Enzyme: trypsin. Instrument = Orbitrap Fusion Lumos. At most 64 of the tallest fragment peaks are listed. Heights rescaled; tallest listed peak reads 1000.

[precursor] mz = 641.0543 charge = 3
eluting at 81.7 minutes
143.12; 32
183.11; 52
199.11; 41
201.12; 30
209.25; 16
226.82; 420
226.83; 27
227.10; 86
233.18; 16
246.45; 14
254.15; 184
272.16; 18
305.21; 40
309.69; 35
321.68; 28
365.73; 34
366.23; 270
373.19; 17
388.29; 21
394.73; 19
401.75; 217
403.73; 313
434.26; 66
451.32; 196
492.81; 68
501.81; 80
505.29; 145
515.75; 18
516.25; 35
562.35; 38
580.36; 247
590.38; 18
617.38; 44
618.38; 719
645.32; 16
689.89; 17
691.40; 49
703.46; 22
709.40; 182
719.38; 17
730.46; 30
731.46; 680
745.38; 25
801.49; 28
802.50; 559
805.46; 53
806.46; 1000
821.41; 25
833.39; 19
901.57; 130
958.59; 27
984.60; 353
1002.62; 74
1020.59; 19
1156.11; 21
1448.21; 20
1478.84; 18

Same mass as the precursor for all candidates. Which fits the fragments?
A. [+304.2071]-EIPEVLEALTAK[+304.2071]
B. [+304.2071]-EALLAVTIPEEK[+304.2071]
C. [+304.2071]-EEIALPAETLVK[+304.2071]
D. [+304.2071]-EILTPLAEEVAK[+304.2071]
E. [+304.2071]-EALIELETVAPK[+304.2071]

Answer: B
Matched b and y fragment ions: 2 for A, 13 for B, 2 for C, 2 for D and 5 for E.

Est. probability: 0.99
Peak assignments: 183.11 = internal VT-H2O, 199.11 = internal PE-CO, 201.12 = internal VT, 227.10 = internal PE, 254.15 = internal AVT-H2O, 272.16 = internal AVT, 305.21 = cleaved tag, 394.73 = y4-H2O 2+, 403.73 = y4 2+, 434.26 = b1, 451.32 = y1, 505.29 = b2, 562.35 = y2-H2O, 580.36 = y2, 590.38 = a3, 618.38 = b3, 691.40 = y3-H2O, 703.46 = a4, 709.40 = y3, 731.46 = b4, 802.50 = b5, 806.46 = y4, 901.57 = b6, 984.60 = b7-H2O, 1002.62 = b7, 1020.59 = y6